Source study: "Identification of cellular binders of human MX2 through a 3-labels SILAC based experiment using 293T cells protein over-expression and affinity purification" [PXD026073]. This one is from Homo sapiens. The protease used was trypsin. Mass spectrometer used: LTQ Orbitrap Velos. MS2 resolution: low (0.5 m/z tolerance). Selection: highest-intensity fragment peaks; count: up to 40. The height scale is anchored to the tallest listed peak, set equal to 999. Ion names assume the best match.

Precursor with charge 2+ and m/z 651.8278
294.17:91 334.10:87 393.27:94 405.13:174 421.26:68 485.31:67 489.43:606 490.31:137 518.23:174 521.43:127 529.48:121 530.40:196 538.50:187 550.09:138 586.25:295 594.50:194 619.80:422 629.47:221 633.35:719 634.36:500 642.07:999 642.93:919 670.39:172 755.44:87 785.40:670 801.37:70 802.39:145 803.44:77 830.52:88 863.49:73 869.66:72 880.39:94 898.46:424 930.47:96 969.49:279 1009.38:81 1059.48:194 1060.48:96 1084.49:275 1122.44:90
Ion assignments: {"294.17": "y2", "393.27": "y3", "670.39": "y5", "785.40": "y6", "898.46": "y7", "969.49": "y8", "485.31": "y8²⁺", "1084.49": "y9", "334.10": "b3", "405.13": "b4", "518.23": "b5", "633.35": "b6", "1009.38": "b9", "1122.44": "b10", "880.39": "y7-H2O"}
Match: M(+15.99)ADALDNYVIR(+6.02)
Conf.: 99%
Molecular formula: C49[13C]6H89N15O19S
Theoretical neutral mass: 1301.6381 Da
Error: +2.2 ppm
Matched intensity: 36%
Bonds covered: 8 of 10
Protein: Propionyl-CoA carboxylase alpha chain, mitochondrial (PCCA, P05165)
Precursor neutral mass: 1301.641 Da
Stretches of unproven order: M1-A2, N7-Y8